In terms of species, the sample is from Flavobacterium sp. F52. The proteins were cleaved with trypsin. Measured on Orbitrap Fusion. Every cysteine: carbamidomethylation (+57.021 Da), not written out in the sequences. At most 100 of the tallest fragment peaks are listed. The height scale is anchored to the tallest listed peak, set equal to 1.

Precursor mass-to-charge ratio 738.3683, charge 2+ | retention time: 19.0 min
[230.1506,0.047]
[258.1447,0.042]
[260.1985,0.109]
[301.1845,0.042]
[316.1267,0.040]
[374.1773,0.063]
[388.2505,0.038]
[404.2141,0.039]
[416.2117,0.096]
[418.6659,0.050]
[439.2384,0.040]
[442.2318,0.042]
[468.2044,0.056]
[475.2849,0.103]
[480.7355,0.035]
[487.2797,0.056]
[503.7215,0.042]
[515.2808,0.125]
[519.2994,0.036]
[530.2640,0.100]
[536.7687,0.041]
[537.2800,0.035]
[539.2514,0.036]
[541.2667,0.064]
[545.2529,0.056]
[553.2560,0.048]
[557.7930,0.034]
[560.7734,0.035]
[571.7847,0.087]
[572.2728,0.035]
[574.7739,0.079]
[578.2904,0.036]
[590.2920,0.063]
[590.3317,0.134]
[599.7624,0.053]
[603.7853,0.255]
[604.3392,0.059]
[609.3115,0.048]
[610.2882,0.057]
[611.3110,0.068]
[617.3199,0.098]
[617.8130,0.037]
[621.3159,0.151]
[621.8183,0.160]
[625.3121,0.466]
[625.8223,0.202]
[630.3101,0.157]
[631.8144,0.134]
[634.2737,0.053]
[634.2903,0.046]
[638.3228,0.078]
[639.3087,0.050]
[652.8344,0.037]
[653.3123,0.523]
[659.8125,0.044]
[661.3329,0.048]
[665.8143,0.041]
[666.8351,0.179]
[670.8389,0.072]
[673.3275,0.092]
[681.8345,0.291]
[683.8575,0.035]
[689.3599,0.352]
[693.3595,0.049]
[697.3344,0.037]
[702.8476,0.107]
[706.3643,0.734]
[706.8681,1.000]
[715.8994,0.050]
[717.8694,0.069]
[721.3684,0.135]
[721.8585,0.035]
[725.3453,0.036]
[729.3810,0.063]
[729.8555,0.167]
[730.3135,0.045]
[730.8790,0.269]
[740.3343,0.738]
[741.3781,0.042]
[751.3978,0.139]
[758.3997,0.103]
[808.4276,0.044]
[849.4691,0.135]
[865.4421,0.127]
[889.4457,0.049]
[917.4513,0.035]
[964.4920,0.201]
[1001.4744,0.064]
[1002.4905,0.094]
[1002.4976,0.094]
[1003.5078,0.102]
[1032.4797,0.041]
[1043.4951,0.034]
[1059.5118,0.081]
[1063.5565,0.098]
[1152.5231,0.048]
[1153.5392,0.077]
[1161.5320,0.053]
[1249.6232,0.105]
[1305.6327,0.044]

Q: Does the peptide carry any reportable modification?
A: Yes. Present: oxidation on M4.

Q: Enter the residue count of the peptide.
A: 13 residues in total.

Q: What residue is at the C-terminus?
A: Lysine, symbol K.

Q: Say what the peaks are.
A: [(260.1985, "y2 +LK"), (388.2505, "y3 +Q"), (475.2849, "y4 +S"), (604.3392, "y5 +E"), (751.3978, "y6 +F"), (865.4421, "y7 +N"), (1002.4976, "y8 +H"), (1059.5118, "y9 +G"), (530.2640, "y9++"), (603.7853, "y10++ +M[Oxidation]"), (1305.6327, "y11 +V"), (653.3123, "y11++"), (702.8476, "y12++ +V"), (725.3453, "b7"), (571.7847, "y10-CH4SO++"), (621.3159, "y11-CH4SO++"), (599.7624, "b11-H2O++"), (706.3643, "precursor-CH4SO++"), (729.8555, "precursor-NH3++"), (621.8183, "y11-CH4SO++ M+1"), (706.8681, "precursor-CH4SO++ M+1"), (1003.5078, "y8 M+1")]

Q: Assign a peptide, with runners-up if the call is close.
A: AVVM[Oxidation]GHNFESQLK, probability 99%